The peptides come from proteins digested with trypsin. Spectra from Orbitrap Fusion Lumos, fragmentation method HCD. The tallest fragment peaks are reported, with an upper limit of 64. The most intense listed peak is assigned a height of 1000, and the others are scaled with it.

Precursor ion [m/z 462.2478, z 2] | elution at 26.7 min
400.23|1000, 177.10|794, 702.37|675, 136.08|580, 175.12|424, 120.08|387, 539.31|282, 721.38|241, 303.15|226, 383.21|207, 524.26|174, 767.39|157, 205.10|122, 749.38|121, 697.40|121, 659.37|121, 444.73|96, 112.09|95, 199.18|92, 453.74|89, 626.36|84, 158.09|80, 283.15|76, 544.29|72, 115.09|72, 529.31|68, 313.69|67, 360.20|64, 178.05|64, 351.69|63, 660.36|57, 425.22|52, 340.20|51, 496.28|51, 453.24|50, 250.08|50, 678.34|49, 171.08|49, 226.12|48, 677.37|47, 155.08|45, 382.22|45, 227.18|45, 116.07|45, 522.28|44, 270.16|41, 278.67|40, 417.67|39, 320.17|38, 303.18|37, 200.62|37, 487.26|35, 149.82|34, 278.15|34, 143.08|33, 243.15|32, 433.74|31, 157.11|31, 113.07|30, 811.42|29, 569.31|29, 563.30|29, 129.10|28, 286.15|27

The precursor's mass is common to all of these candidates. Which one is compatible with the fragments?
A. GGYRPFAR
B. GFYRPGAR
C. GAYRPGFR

The answer is B.

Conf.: 99%
What each peak is: 175.12 (y1 +R); 303.18 (y3 +GA); 400.23 (y4 +P); 200.62 (y4(2+)); 278.67 (y5(2+) +R); 360.20 (y6(2+) +Y); 433.74 (y7(2+) +F); 205.10 (b2 +GF); 524.26 (b4 +YR); 678.34 (b6 +PG); 749.38 (b7 +A); 157.11 (y1-18); 158.09 (y1-17); 286.15 (y3-17); 382.22 (y4-18); 383.21 (y4-17); 539.31 (y5-17); 270.16 (y5-17(2+)); 702.37 (y6-17); 351.69 (y6-17(2+)); 425.22 (y7-17(2+)); 177.10 (a2); 721.38 (a7); 453.24 (parent-18(2+)); 453.74 (parent-17(2+)); 155.08 (internal-PG); 226.12 (internal-PGA); 320.17 (internal-YR); 112.09 (immonium R-17); 120.08 (immonium F); 136.08 (immonium Y)